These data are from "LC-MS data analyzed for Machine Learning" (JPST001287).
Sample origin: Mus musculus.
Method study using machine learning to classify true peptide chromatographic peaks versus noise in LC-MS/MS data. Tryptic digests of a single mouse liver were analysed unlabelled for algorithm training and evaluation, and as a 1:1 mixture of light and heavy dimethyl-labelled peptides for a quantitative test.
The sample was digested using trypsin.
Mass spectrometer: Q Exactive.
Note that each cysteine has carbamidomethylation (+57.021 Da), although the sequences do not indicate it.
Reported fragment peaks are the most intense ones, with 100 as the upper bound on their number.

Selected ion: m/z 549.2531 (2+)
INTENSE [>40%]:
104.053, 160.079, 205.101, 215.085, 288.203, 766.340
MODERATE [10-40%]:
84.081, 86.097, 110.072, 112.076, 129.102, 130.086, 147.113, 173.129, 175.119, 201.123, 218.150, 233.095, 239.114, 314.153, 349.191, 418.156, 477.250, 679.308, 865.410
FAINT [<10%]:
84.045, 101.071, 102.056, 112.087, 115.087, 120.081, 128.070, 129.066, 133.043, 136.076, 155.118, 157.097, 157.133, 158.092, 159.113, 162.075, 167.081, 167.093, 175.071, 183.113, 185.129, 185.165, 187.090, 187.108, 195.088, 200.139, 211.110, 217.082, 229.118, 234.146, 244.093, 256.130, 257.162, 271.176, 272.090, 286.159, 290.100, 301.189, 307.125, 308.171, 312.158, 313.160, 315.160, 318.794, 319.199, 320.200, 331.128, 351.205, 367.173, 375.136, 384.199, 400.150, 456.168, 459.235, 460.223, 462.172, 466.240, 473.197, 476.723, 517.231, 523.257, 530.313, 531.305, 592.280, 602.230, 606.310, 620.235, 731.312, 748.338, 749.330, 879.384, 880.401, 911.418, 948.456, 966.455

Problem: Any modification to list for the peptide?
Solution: No reportable modification.

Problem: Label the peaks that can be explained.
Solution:
| m/z | ion |
|---|---|
| 84.045 | Q-NH3 immonium |
| 84.081 | K-NH3 immonium |
| 101.071 | Q immonium |
| 104.053 | M immonium |
| 129.102 | y1-H2O+ |
| 130.086 | y1-NH3+ |
| 147.113 | y1+ |
| 159.113 | internal-VS-CO |
| 175.071 | internal-SS |
| 187.108 | internal-VS |
| 200.139 | y2-H2O+ |
| 201.123 | y2-NH3+ |
| 205.101 | a2+ |
| 215.085 | b2-H2O+ |
| 218.150 | y2+ |
| 233.095 | b2+ |
| 244.093 | internal-DQ |
| 272.090 | internal-SSD-H2O |
| 290.100 | internal-SSD |
| 314.153 | b3-H2O+ |
| 349.191 | y3+ |
| 375.136 | internal-DQM |
| 418.156 | internal-SSDQ |
| 460.223 | y4-NH3+ |
| 477.250 | y4+ |
| 592.280 | y5+ |
| 679.308 | y6+ |
| 766.340 | y7+ |
| 865.410 | y8+ |
| 966.455 | y9+ |

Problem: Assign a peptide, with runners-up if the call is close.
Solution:
- MTVSSDQMAK - very high, 99%

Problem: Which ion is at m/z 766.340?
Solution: The m/z 766.340 peak is y7+, meaning the last 7 residues (SSDQMAK), charge 1+.

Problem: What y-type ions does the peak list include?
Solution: y1, y2, y3, y4, y5, y6, y7, y8 and y9.

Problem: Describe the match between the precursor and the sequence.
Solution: Theoretical m/z 549.2519; mass error +2.2 ppm.

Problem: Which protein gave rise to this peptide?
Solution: Carbonic anhydrase 3 (Ca3, P16015), residues 215 to 224.